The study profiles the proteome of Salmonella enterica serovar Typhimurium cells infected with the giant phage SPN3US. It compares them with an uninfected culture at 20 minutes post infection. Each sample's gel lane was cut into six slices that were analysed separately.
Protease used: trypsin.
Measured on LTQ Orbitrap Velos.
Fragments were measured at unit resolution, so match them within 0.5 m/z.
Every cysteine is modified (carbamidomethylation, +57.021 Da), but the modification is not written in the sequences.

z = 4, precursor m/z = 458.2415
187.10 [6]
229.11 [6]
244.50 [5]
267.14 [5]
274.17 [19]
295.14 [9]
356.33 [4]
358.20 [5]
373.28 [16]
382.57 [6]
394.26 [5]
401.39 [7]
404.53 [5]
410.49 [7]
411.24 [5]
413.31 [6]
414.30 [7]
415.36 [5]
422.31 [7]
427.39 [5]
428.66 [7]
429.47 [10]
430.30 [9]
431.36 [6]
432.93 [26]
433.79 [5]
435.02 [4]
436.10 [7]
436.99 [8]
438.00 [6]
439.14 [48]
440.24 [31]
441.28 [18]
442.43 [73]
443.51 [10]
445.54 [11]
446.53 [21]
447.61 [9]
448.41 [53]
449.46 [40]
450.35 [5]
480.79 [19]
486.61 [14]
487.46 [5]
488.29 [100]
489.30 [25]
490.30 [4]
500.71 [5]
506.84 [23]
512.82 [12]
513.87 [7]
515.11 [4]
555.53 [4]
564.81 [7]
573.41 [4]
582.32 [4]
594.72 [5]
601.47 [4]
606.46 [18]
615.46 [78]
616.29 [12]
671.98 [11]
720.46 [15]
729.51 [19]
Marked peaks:
a2: 267.14
y2: 274.17
b2: 295.14
y3: 373.28
b3: 394.26
y4: 488.29
y4 iso1: 489.30
y14^3: 512.82
b10^2: 564.81
y10^2: 582.32
y5: 601.47
b11-H2O^2: 606.46
b11^2: 615.46
b12^2: 671.98
b13-H2O^2: 720.46
b13^2: 729.51
Peptide: FFVASDVHPQTLDVVR (99%)
Modified residues: none | Formula: C84H128N22O24 | Explained intensity: 37% | Cleavages seen: 8 of 15 | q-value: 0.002 | Order not fixed by the main ion series: A4-D6, V7-Q10, V15-R16